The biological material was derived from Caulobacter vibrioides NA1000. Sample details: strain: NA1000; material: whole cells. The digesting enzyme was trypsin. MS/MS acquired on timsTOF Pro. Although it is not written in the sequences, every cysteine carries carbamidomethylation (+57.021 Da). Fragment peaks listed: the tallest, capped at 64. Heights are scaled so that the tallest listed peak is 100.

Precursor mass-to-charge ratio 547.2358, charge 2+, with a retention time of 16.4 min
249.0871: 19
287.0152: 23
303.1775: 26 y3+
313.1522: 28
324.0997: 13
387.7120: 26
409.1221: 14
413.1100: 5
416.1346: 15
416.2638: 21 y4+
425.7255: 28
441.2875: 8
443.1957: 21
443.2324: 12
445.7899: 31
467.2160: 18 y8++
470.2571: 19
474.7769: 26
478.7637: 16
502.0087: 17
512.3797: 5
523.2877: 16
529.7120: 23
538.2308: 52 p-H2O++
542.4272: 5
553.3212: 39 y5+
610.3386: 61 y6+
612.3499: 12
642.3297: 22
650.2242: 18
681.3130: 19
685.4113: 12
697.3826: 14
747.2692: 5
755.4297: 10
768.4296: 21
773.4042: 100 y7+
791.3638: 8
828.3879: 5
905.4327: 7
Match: CCYGHLAGR (prob. 0.99)
Modifications: only the fixed ones; Theoretical neutral mass: 1092.4593 Da; Bonds covered: 6 of 8; Protein: ArsR-family transcriptional regulator (CCNA_03166, A0A0H3CCF6); Residues: 110-118; Protein's organism: Caulobacter vibrioides